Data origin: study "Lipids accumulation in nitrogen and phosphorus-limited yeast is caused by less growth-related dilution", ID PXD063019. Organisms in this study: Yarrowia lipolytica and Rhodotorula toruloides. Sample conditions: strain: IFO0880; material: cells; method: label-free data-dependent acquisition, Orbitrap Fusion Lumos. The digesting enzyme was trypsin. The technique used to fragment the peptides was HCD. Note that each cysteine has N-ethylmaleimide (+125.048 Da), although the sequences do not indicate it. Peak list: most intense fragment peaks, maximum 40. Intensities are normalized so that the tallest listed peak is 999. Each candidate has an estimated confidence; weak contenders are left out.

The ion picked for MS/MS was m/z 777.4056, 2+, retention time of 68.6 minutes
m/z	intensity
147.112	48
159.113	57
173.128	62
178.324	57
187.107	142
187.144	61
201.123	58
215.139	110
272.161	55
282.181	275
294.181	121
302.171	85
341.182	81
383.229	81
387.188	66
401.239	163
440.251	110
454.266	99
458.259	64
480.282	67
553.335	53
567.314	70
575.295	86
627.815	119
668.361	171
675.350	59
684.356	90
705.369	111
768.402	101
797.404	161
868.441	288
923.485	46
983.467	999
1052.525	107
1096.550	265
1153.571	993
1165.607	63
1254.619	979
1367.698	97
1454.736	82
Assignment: VSITGIDAETSSVFK
Reliability: secure, 99%
PTMs: none
Chemical formula: C68H112N16O25
Calculated monoisotopic mass: 1552.7985 Da
Mass error: -1.2 ppm
Share of listed intensity explained: 90%
Cleavages seen: 13 of 14
Precursor neutral mass: 1552.797 Da
Matched peaks: y9 (983.47), y11 (1153.57), y12 (1254.62), y8 (868.44), b3-18 (282.18), y10 (1096.55), y6 (668.36), b4 (401.24), y7 (797.40), b2 (187.11), y2 (294.18), y12^2+ (627.82), internal IT (215.14), b5-18 (440.25), prec-18^2+ (768.40), y13 (1367.70), y13^2+ (684.36), internal SIT (302.17), y14 (1454.74), b4-18 (383.23), y5 (567.31), y4 (480.28), internal TGID (387.19), b5 (458.26), internal SI-28 (173.13), internal IT-28 (187.14), y13-18^2+ (675.35), internal SI (201.12), a2 (159.11), internal ITG (272.16), b6-18 (553.34), y1 (147.11)